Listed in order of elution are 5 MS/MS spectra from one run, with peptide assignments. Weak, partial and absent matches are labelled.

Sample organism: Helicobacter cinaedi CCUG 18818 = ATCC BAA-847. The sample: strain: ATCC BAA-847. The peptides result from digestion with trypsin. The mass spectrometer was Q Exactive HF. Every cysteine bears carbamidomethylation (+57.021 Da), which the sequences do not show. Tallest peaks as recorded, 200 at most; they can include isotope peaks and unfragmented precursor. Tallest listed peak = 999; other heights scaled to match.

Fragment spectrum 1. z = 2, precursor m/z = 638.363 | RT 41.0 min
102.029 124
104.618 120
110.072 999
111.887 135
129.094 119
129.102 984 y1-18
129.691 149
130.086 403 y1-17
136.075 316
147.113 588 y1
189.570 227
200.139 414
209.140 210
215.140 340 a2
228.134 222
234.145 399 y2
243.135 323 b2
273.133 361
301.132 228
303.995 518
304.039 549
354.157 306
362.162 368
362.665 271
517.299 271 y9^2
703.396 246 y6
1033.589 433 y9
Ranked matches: {"IETTKENILSK": "strong, 85%"}
Modified residues: none
Bonds covered: 4 of 10
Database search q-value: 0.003
Precursor neutral mass: 1274.711 Da

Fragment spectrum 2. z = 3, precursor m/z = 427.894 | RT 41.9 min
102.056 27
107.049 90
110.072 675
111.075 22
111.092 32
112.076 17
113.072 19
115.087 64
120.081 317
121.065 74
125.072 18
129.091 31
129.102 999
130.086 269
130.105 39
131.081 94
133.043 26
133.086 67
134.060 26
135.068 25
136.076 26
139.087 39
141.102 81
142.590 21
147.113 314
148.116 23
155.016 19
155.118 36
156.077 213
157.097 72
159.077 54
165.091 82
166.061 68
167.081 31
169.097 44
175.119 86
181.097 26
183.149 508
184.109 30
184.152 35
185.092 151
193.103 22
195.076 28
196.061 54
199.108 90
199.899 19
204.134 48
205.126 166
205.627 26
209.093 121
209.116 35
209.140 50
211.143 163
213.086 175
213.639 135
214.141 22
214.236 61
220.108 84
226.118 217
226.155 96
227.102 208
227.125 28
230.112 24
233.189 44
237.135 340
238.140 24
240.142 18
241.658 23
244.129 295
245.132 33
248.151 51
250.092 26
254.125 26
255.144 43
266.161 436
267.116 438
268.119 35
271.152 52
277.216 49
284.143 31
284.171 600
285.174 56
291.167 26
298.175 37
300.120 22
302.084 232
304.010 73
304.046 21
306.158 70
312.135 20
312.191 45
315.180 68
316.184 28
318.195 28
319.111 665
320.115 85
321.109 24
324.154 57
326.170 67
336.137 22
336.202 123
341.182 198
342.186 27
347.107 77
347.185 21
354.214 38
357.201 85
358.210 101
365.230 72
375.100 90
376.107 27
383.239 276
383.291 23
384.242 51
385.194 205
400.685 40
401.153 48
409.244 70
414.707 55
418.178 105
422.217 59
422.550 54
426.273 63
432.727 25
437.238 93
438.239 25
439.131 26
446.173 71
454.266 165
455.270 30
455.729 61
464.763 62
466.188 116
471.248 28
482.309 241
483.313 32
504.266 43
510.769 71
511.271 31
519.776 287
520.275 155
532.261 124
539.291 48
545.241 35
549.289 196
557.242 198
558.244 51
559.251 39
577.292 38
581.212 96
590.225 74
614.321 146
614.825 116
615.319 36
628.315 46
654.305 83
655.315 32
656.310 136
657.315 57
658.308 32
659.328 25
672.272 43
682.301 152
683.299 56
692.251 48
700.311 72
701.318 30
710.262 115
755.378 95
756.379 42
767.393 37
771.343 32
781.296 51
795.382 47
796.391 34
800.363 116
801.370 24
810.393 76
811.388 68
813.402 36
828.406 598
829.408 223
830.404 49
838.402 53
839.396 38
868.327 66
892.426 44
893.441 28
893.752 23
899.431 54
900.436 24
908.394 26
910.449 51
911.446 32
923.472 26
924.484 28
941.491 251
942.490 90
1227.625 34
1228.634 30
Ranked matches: no peptide assigned
Precursor neutral mass: 1280.660 Da

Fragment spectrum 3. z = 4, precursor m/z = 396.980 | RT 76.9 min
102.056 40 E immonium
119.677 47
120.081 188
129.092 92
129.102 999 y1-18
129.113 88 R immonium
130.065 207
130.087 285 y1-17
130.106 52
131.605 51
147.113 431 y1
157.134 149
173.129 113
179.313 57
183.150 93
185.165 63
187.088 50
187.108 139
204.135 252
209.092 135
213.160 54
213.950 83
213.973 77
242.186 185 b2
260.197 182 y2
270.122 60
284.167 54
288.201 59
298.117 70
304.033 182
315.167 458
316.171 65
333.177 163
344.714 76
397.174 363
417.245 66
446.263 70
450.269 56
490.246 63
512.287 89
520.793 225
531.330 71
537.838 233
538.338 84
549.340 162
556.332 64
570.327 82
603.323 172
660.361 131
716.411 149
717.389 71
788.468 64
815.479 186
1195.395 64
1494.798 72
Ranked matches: {"KIALENERIEELK": "moderate, 75%", "LVEVVYEKHEVLK": "very weak, 10%"}
Precursor neutral mass: 1583.891 Da

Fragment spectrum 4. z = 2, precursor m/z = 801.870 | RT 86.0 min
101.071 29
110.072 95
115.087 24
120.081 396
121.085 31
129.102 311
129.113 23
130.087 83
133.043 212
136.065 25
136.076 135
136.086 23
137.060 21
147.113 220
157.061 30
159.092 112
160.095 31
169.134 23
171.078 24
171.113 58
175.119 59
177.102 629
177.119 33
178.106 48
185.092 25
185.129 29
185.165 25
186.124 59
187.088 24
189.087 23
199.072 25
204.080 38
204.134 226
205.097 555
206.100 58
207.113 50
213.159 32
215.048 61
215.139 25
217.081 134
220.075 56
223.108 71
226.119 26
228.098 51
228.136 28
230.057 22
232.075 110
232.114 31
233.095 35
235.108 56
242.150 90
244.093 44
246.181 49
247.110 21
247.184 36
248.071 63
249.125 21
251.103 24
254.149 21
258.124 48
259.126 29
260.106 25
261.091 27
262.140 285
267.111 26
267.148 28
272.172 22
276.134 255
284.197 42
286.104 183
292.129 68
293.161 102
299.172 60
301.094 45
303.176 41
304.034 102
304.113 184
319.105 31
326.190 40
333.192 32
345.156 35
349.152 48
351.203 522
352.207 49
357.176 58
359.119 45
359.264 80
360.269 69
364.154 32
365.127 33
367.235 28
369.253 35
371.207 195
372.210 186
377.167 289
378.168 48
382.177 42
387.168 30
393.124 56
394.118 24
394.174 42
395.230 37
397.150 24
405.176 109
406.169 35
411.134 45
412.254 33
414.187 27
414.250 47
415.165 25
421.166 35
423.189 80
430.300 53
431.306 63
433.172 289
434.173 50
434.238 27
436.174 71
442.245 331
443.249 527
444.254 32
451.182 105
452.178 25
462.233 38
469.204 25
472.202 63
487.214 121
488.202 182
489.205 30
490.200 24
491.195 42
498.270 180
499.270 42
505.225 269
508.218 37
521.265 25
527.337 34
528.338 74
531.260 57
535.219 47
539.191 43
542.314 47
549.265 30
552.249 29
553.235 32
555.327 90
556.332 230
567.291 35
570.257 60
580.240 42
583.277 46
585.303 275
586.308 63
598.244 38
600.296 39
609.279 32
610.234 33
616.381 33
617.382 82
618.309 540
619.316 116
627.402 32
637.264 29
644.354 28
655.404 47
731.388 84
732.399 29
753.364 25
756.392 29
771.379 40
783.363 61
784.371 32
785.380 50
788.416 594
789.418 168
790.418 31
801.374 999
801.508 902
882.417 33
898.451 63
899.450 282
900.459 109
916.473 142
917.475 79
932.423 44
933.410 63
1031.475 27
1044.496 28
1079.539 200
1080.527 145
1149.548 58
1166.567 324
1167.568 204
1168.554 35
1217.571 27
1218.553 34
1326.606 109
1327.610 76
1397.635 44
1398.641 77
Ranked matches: unknown
Precursor neutral mass: 1601.725 Da

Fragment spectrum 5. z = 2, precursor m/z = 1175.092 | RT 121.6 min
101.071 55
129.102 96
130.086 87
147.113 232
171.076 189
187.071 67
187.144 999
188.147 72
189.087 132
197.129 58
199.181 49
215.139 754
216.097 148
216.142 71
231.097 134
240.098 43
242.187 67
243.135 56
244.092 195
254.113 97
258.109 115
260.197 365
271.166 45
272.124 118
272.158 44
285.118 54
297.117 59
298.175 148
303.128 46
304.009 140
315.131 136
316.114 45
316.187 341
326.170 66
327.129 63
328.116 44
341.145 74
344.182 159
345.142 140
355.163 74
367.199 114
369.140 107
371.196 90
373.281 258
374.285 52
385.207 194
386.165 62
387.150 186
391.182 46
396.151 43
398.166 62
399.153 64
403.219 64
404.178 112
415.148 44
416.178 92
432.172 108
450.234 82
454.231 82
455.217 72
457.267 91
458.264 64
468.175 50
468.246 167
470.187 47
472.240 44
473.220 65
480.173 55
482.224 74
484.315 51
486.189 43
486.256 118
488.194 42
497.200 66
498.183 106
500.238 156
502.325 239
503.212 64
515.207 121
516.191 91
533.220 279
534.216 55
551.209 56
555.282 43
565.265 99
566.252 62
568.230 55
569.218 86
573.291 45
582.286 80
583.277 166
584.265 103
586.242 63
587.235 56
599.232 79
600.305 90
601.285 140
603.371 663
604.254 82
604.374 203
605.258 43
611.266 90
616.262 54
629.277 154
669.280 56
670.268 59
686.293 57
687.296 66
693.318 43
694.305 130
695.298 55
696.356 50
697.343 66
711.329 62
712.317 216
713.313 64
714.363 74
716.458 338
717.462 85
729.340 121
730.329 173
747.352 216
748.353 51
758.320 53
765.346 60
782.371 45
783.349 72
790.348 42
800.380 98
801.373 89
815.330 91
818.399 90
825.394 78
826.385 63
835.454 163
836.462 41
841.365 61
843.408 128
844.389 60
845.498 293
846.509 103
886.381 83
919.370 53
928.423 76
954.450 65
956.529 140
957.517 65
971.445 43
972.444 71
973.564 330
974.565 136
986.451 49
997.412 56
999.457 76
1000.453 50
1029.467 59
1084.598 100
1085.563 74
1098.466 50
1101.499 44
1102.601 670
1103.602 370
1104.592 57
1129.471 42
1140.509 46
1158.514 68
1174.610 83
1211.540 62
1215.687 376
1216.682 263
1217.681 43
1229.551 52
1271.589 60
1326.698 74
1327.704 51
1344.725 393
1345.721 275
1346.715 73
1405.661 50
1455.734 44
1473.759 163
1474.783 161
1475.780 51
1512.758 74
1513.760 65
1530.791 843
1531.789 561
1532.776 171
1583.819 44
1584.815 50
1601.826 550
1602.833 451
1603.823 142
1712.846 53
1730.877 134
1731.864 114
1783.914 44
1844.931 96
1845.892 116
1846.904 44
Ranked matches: not identified
Precursor neutral mass: 2348.169 Da